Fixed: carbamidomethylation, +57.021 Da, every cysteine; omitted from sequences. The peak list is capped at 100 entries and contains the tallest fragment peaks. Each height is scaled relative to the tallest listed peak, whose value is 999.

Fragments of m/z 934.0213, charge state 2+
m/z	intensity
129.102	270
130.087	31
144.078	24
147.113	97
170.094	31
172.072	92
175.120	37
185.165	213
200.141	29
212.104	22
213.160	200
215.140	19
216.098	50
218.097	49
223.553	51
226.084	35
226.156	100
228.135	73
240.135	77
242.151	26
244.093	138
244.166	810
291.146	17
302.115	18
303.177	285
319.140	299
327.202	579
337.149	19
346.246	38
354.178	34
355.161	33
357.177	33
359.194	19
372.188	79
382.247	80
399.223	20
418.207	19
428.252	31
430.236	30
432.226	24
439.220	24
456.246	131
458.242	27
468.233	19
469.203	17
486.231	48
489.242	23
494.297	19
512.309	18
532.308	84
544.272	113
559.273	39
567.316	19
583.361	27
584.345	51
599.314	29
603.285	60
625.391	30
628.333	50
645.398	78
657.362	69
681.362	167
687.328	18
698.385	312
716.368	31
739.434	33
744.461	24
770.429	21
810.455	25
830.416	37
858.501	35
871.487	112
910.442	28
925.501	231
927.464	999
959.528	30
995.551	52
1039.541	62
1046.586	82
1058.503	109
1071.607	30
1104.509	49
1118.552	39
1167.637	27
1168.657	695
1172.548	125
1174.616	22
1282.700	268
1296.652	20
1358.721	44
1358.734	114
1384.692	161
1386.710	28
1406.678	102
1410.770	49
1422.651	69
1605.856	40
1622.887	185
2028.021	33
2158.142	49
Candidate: VLNEKNPSITLINADPK with an M+1 precursor
Confidence: very high
Next best: none
PTMs: none | Chemical formula: C82H140N22O27 | Calculated monoisotopic mass: 1865.0258 Da | Explained intensity: 55% | Protein's organism: Saccharomyces cerevisiae | Observed mass: 1866.028 Da (M+1 peak)
Fragment annotation: 147.113 -> y1; 244.166 -> y2; 359.194 -> y3; 430.236 -> y4; 544.272 -> y5; 657.362 -> y6; 871.487 -> y8; 1071.607 -> y10; 1168.657 -> y11; 1282.700 -> y12; 213.160 -> b2; 327.202 -> b3; 456.246 -> b4; 584.345 -> b5; 698.385 -> b6; 995.551 -> b9; 1622.887 -> b15; 129.102 -> y1-H2O; 130.087 -> y1-NH3; 226.156 -> y2-H2O; 439.220 -> b4-NH3; 567.316 -> b5-NH3; 681.362 -> b6-NH3; 1605.856 -> b15-NH3; 185.165 -> a2; 428.252 -> a4; 200.141 -> int. LN-CO; 212.104 -> int. NP; 215.140 -> int. IT; 216.098 -> int. NE-CO; 226.084 -> int. NE-H2O; 228.135 -> int. LN; 244.093 -> int. NE; 354.178 -> int. NEK-H2O; 357.177 -> int. LNE; 372.188 -> int. NEK; 399.223 -> int. PSIT; 486.231 -> int. NEKN; 512.309 -> int. PSITL; 625.391 -> int. PSITLI

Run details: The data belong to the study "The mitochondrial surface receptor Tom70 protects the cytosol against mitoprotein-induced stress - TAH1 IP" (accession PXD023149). Species of origin: Saccharomyces cerevisiae. The sample: material: cell lysate; extract: GFP-Trap immunoprecipitate. Enzyme used for proteolysis: trypsin. What were the spectra measured on? Q Exactive HF. Charge deconvolution was applied to those fragments whose charge was readable.